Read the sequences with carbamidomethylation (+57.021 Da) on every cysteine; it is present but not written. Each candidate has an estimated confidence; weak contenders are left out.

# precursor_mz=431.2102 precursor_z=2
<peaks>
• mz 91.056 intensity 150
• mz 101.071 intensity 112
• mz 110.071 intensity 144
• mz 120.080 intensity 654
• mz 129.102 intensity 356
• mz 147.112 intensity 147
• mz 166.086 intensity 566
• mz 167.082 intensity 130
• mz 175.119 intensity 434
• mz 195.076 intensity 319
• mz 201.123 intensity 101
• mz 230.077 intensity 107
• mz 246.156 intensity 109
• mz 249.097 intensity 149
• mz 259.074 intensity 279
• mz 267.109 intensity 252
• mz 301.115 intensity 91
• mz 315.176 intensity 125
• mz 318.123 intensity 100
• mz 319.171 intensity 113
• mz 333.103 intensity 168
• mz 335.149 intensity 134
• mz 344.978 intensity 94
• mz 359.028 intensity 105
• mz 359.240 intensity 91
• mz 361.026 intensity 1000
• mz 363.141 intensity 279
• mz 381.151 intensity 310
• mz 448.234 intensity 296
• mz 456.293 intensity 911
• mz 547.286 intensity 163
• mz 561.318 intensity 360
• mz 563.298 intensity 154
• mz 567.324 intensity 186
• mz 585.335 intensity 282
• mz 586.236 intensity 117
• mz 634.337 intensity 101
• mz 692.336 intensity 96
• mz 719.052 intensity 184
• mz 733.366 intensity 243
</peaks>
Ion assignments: [(175.119, "y1"), (246.156, "y2"), (359.240, "y3"), (456.293, "y4"), (585.335, "y5"), (567.324, "y5-H2O"), (259.074, "b2-H2O")]
Assignment: EM(ox)EPLAR
Reliability: high
Mods: oxidation on M2
Intensity explained: 24%
Precursor neutral mass: 860.406 Da

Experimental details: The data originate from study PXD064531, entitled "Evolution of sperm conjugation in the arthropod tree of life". The sample: organism: Cuerna striata; material: spermatostyles (pooled from several males); extract: SDS-PAGE gel slice, in-gel tryptic digest; fraction: gel slice 3. Proteolytic enzyme: trypsin. Acquired on Orbitrap Fusion Lumos.